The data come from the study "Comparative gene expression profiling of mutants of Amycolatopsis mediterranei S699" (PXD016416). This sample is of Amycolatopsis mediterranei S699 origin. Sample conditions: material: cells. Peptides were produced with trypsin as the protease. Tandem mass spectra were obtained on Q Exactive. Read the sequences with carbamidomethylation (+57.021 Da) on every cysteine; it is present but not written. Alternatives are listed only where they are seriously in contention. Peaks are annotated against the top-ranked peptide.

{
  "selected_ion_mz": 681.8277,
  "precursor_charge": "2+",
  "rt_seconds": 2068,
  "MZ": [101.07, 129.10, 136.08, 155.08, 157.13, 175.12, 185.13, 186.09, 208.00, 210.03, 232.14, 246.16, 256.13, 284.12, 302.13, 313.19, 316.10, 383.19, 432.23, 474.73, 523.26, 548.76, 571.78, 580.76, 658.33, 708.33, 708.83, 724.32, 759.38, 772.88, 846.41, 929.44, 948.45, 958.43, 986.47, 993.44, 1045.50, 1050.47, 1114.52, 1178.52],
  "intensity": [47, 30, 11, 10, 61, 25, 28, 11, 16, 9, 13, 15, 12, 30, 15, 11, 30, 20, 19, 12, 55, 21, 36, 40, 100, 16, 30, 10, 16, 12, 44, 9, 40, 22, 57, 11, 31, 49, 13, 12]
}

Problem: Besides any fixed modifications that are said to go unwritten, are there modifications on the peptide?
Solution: Yes, it has oxidation on M5.

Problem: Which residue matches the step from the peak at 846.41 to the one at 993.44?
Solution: Peak-to-peak difference 147.03; matches methionine (M) with oxidation, residue mass 147.04.

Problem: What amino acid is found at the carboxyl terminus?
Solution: Arginine (R).

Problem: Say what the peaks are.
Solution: y(1) (175.12); y(2) (246.16); y(3) (432.23); y(5) (658.33); y(6) (759.38); y(7) (846.41); y(8) (993.44); y(9) (1050.47); y(10) (1178.52); b(2) (185.13); b(3) (313.19); y(8)-CH4SO (929.44); y(9)-CH4SO (986.47); y(10)-H2O++ (580.76); a(2) (157.13); int(QG) (186.09); imm Q (101.07)

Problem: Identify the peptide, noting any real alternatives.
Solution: ALQGM[Oxidation]STPEWAR - 0.99

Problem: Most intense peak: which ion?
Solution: m/z 658.33 is assigned as y(5), that is, the last 5 residues (PEWAR), charge 1+.

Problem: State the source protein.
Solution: HAD family hydrolase (RAM_47595, A0A9R0UG05), residues 41 to 52.

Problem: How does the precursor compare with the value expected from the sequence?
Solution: The error is +0.8 ppm, given a calculated m/z of 681.8272.